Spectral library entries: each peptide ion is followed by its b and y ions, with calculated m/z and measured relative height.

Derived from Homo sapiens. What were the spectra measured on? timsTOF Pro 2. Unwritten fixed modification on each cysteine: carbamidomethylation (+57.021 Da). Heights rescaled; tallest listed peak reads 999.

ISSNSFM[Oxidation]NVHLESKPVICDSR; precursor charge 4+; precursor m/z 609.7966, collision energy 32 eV
262.151 556 y2
377.178 999 y3
423.711 665 y7 2+
487.758 357 y8 2+
531.274 476 y9 2+
537.209 476 y4
595.795 738 y10 2+
650.293 546 y5
652.337 639 y11 2+
720.867 370 y12 2+
749.361 453 y6
770.401 476 y13 2+
827.422 175 y14 2+
846.414 870 y7
893.943 397 b16 2+
900.940 483 y15 2+
974.474 635 y16 2+
1017.990 639 y17 2+
1061.541 417 y9
1075.012 496 y18 2+
1190.583 304 y10
1653.838 33 y14

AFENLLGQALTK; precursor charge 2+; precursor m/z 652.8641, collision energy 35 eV
248.160 421 y2
348.155 424 b3
432.282 467 y4
462.198 680 b4
560.340 421 y5
575.282 194 b5
617.362 537 y6
688.366 167 b6
730.446 999 y7
745.388 197 b7
843.530 464 y8
957.573 629 y9
1086.615 294 y10

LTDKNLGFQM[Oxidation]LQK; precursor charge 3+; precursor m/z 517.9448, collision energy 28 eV
275.171 468 y2
343.198 517 b6 2+
371.708 538 b7 2+
458.261 565 b4
490.765 777 y8 2+
509.272 413 b9 2+
535.291 371 y4
572.304 291 b5
663.349 999 y5
669.348 534 y11 2+
685.388 538 b6
719.872 569 y12 2+
742.409 250 b7
810.418 184 y6
867.439 472 y7
889.478 229 b8
980.523 302 y8
1017.536 83 b9
1094.566 208 y9

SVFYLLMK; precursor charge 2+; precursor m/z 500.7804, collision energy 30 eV
278.153 555 y2
391.237 999 y3
504.321 501 y4
667.385 306 y5
814.453 522 y6

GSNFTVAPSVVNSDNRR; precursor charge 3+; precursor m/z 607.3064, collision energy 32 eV
406.172 233 b4
445.263 273 y3
507.220 184 b5
523.771 728 y9 2+
572.297 999 y10 2+
606.288 158 b6
607.815 777 y11 2+
647.322 213 y5
657.350 859 y12 2+
677.325 422 b7
707.873 808 y13 2+
761.365 240 y6
781.408 306 y14 2+
860.433 435 y7
861.410 122 b9
1046.534 313 y9

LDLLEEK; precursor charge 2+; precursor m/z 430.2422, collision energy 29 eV
229.118 163 b2
276.155 111 y2
342.202 114 b3
405.198 250 y3
455.286 56 b4
518.282 644 y4
631.366 602 y5
746.393 999 y6

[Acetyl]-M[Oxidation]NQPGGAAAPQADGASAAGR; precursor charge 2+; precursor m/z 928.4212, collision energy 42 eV
432.155 999 b3
461.247 540 y5
529.208 214 b4
589.305 428 y7
643.250 242 b6
704.332 338 y8
714.288 444 b7
775.369 434 y9
785.325 270 b8
856.362 456 b9
903.428 400 y10
1000.481 350 y11
1071.518 155 y12
1142.555 400 y13
1213.592 372 y14
1270.613 96 y15
1424.688 195 y17
1666.789 394 y19

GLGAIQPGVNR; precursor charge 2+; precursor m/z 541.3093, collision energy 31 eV
228.134 229 b3
299.171 257 b4
388.230 116 y3
412.255 512 b5
445.252 174 y4
540.314 110 b6
542.305 999 y5
670.363 738 y6
694.388 107 b8
783.447 406 y7
854.484 224 y8
911.506 228 y9

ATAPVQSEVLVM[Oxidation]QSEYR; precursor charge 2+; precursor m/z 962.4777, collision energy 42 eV
338.182 686 y2
440.250 903 b5
554.257 650 y4
655.341 559 b7
682.315 439 y5
784.384 999 b8
829.351 722 y6
928.419 566 y7
1041.503 361 y8
1269.614 385 y10

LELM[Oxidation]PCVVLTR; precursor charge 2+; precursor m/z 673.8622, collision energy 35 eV
243.134 299 b2
356.218 246 b3
389.251 196 y3
488.319 351 y4
503.253 284 b4
587.388 231 y5
600.306 428 b5
747.418 238 y6
844.471 999 y7
991.506 168 y8
1104.590 185 y9
1172.605 242 b10

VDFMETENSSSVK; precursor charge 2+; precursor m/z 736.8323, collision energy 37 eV
215.103 593 b2
333.213 735 y3
362.171 519 b3
420.245 558 y4
493.212 431 b4
507.277 260 y5
621.320 999 y6
622.254 323 b5
723.302 705 b6
750.363 593 y7
851.411 441 y8
852.344 534 b7
980.453 891 y9
1053.419 617 b9
1111.494 465 y10
1258.562 372 y11
1373.589 411 y12

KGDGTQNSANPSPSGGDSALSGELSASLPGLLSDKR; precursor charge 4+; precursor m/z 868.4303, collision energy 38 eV
303.214 675 y2
394.680 379 b8 2+
535.747 428 b11 2+
579.263 241 b12 2+
587.278 445 b6
788.353 434 b8
885.515 577 y8
907.505 999 y18 2+
973.433 714 b10
1157.518 417 b12
1157.598 692 y24 2+

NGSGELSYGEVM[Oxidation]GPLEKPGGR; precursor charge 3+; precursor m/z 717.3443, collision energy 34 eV
259.104 999 b3
558.252 719 b6
671.843 686 y13 2+
753.375 691 y14 2+
910.510 331 y9
946.465 582 y18 2+
1057.546 601 y10
1093.480 341 b11

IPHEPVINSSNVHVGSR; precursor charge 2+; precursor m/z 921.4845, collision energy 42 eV
348.203 657 b3
477.246 999 b4
654.368 337 y6
786.451 299 b7
900.494 475 b8
1056.518 155 y10
1169.602 711 y11